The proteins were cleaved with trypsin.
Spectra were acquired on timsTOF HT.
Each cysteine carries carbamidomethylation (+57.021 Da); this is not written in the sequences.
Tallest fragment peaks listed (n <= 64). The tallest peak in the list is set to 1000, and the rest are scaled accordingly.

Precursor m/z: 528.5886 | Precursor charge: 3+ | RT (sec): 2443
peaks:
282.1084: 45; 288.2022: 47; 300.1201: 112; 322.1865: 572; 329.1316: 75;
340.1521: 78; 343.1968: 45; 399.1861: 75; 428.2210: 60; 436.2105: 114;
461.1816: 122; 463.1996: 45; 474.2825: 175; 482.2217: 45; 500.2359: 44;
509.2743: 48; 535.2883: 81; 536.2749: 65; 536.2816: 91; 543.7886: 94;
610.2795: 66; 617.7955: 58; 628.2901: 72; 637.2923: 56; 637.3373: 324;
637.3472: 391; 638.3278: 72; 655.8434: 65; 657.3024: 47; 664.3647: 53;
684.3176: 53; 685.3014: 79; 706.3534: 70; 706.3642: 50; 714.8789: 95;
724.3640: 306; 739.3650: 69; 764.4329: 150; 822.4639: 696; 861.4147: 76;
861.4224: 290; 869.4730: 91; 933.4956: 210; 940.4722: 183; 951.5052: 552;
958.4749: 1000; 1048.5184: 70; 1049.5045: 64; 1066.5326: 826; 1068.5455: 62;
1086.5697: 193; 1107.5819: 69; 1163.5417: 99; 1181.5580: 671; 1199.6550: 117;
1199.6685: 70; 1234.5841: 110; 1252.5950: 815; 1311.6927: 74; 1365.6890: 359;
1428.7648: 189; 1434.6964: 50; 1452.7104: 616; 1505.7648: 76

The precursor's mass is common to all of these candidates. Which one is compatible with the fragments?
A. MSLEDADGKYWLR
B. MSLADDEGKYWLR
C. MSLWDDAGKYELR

Result: B, MSLADDEGKYWLR. b and y ions with a match: 7 for A, 10 for B and 6 for C.

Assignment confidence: very high
Assignments:
- 288.2022: y2
- 474.2825: y3
- 637.3472: y4
- 822.4639: y6
- 951.5052: y7
- 1066.5326: y8
- 1181.5580: y9
- 1252.5950: y10
- 1365.6890: y11
- 1452.7104: y12
- 933.4956: y7-H2O
- 1048.5184: y8-H2O
- 1049.5045: y8-NH3
- 1163.5417: y9-H2O
- 1234.5841: y10-H2O
- 617.7955: y10-H2O^2+
- 1434.6964: y12-H2O